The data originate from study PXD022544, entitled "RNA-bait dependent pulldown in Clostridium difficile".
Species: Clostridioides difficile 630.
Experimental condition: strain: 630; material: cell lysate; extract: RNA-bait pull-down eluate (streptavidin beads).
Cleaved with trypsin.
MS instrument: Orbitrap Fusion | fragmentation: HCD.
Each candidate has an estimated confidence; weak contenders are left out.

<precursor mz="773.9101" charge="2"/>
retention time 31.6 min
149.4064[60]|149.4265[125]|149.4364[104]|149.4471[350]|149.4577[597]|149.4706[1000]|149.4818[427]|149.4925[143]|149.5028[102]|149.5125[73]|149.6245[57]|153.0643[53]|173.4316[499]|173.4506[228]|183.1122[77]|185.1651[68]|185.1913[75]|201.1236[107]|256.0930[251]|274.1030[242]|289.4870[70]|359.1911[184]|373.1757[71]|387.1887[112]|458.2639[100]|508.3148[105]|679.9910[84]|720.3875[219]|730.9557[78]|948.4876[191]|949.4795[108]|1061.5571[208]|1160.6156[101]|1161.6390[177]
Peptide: GTDIVLGGNPDFLTK
Confidence: good
Modifications: none; Formula: C69H111N17O23; Theoretical neutral mass: 1545.8039 Da; Explained intensity: 25%; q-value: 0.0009; Protein match: Protein translocase subunit SecA 1 (secA1, Q18CN0); Location: 489-503; Species: Clostridioides difficile; Neutral mass: 1545.806 Da; Order taken from the database: G1-D3, G7-N9, P10-D11, F12-K15
Fragment annotation:
149.4064[60] unknown|149.4265[125] unknown|149.4364[104] unknown|149.4471[350] unknown|149.4577[597] unknown|149.4706[1000] unknown|149.4818[427] unknown|149.4925[143] unknown|149.5028[102] unknown|149.5125[73] unknown|149.6245[57] unknown|153.0643[53] unknown|173.4316[499] unknown|173.4506[228] unknown|183.1122[77] unknown|185.1651[68] unknown|185.1913[75] unknown|201.1236[107] unknown|256.0930[251] b3-H2O|274.1030[242] b3|289.4870[70] unknown|359.1911[184] a4|373.1757[71] unknown|387.1887[112] b4|458.2639[100] unknown|508.3148[105] y4|679.9910[84] unknown|720.3875[219] y6|730.9557[78] unknown|948.4876[191] y9|949.4795[108] unknown|1061.5571[208] y10|1160.6156[101] y11|1161.6390[177] unknown